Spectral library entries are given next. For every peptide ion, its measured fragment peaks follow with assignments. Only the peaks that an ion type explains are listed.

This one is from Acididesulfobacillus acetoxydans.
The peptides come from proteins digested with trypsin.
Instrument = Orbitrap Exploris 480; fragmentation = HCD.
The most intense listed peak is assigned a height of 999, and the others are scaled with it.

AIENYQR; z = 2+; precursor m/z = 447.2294
101.071 18 imm Q
102.055 37 imm E
112.088 16 imm R-NH3
136.076 248 imm Y
157.134 743 a2
158.093 16 y1-NH3
175.120 147 y1
185.130 158 b2
215.141 28 internal-IE-CO
226.083 11 internal-EN-H2O
243.136 24 internal-IE
244.095 21 internal-EN
286.152 47 y2-NH3
292.132 12 internal-YQ
303.180 41 y2
314.172 11 b3
438.716 15 p-NH3²⁺
449.218 26 y3-NH3
466.245 80 y3
563.263 32 y4-NH3
580.288 291 y4
691.321 109 y5-H2O
709.330 999 y5
822.410 35 y6
Certainty: confident

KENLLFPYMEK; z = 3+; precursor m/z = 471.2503
104.054 26 imm M
120.081 999 imm F
129.103 135 y1-H2O
130.087 37 y1-NH3
136.077 514 imm Y
147.115 64 y1
228.133 29 internal-NL
233.132 68 internal-PY-CO
244.093 25 internal-EN
258.146 75 b2
261.094 29 internal-ME
261.124 127 internal-PY
276.156 59 y2
334.163 234 y5²⁺
357.178 27 internal-ENL
372.190 44 b3
407.198 116 y3
457.281 29 a4
467.264 46 b4-H2O
468.248 58 b4-NH3
485.275 274 b4
521.212 58 internal-PYME
570.262 131 y4
570.368 64 a5
581.331 57 b5-NH3
598.361 327 b5
667.315 474 y5
745.422 36 b6
814.388 90 y6
Certainty: confident

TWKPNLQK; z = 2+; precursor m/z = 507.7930
101.072 47 imm Q
129.103 756 y1-H2O
130.087 143 y1-NH3
147.114 254 y1
159.093 41 imm W
212.104 40 internal-PN
257.162 36 y2-H2O
258.145 55 y2-NH3
260.141 621 a2
275.174 77 y2
288.136 303 b2
315.185 43 internal-WK
325.191 76 internal-PNL
355.717 30 y6-NH3²⁺
364.228 93 y6²⁺
388.255 52 y3
457.270 72 y7²⁺
498.783 30 p-H2O²⁺
499.285 43 p-NH3²⁺
502.299 54 y4
582.330 97 y5-NH3
599.354 999 y5
710.430 91 y6-NH3
727.450 715 y6
740.410 96 b6
850.454 32 b7-H2O
868.472 43 b7
913.531 35 y7
Certainty: confident

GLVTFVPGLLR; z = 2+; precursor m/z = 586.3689
120.081 310 imm F
143.119 999 a2
171.114 466 b2
175.120 198 y1
242.188 79 a3
270.183 143 b3
353.223 62 b4-H2O
555.364 769 y5
654.435 427 y6
801.506 444 y7
902.556 723 y8
1001.619 155 y9
Certainty: confident

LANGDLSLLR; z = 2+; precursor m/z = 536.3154
144.078 16 internal-NG-CO
157.135 505 a2
158.094 34 y1-NH3
172.073 78 internal-NG
175.120 110 y1
185.129 371 b2
186.089 40 internal-AN
199.181 69 internal-LL-CO
201.124 14 internal-LS
227.177 39 internal-LL
271.179 17 a3
287.101 55 internal-NGD
288.205 65 y2
299.174 31 b3
400.183 16 internal-NGDL
401.290 92 y3
435.247 35 y8-H2O²⁺
454.195 20 b5-NH3
470.764 14 y9-H2O²⁺
471.292 18 y4-NH3
488.323 300 y4
527.805 18 p-NH3²⁺
601.407 422 y5
716.436 190 y6
773.456 473 y7
869.494 33 y8-H2O
870.476 167 y8-NH3
887.500 999 y8
941.510 193 y9-NH3
958.536 437 y9
Certainty: confident